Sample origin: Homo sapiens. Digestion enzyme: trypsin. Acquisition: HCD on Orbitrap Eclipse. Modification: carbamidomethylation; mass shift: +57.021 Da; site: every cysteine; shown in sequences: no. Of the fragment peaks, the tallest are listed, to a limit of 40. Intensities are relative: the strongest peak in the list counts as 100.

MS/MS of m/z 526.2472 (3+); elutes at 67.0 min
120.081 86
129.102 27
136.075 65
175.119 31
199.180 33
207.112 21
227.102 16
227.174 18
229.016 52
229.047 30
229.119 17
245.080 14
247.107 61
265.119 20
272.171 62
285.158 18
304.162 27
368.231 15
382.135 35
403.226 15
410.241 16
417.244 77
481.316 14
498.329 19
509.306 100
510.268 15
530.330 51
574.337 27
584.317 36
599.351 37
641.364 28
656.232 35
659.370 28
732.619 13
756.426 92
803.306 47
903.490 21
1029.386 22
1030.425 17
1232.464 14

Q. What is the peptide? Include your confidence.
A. EYDEHFPEIIER 99%

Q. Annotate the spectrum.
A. y6+ (756.426) | immonium F (120.081) | y3+ (417.244) | immonium Y (136.075) | y4+ (530.330) | b6-H2O+ (803.306) | b5-H2O+ (656.232) | internal DEH (382.135) | internal II-CO (199.180) | y1+ (175.119) | y5-H2O+ (641.364) | y5+ (659.370) | y2+ (304.162) | b8-H2O+ (1029.386) | y7+ (903.490) | a2+ (265.119) | internal II (227.174) | internal PE (227.102)

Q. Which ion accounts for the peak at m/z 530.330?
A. The signal at m/z 530.330 corresponds to y4+, namely the last 4 residues (IIER), charge 1+.